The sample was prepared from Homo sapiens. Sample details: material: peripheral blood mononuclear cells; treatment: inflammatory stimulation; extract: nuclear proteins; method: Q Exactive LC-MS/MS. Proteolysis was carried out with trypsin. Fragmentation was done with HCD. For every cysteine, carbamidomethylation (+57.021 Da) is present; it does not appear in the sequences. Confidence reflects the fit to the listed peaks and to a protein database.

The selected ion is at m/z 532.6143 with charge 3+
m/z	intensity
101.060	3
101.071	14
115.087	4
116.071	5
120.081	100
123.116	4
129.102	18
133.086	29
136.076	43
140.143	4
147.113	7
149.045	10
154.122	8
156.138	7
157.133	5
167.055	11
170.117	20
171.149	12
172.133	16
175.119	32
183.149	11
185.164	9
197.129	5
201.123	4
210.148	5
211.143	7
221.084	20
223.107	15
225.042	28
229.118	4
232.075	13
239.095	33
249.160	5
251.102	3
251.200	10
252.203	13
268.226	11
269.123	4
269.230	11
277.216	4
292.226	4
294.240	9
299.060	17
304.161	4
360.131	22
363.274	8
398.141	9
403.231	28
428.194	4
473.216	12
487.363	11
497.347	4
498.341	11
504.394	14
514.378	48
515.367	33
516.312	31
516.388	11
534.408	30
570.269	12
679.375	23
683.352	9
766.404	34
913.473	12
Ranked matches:
  ACQLPLFSYIVER 0.99
Modifications: only the fixed ones; Chemical formula: C73H114N18O20S; Theoretical neutral mass: 1594.8177 Da; Mass error: +2.1 ppm; Matched intensity: 40%; Source protein: Transformation/transcription domain-associated protein (TRRAP, Q9Y4A5); Species: Homo sapiens
What each peak is: 101.071 is Imm-Q | 120.081 is Imm-F | 136.076 is Imm-Y | 175.119 is y1+ | 232.075 is b2+ | 304.161 is y2+ | 360.131 is b3+ | 403.231 is y3+ | 473.216 is b4+ | 516.312 is y4+ | 570.269 is b5+ | 679.375 is y5+ | 683.352 is b6+ | 766.404 is y6+ | 913.473 is y7+